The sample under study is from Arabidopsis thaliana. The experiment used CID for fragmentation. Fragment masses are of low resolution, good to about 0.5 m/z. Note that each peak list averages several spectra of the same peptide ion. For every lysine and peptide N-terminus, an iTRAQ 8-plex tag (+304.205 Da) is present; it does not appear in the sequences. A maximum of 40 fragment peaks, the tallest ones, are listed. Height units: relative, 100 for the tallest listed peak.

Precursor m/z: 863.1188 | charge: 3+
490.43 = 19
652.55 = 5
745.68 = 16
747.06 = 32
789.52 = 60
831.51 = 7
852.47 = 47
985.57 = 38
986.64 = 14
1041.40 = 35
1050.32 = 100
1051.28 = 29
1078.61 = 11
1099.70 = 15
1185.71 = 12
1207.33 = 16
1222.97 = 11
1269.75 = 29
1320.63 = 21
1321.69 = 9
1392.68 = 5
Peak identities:
1050.32  b16^2
789.52  b4
852.47  y8
985.57  b6
1041.40  b16-18^2
747.06  b11^2
745.68  y14^2
1207.33  b20^2
986.64  b6 isotope
1078.61  b17^2
Candidate: LNEQPVIVAHSENTFDGSGIR, highly likely, 90%
Elemental formula: C105[13C]7H179N32[15N]O37
Theoretical neutral mass: 2586.3345 Da
Matched intensity: 70%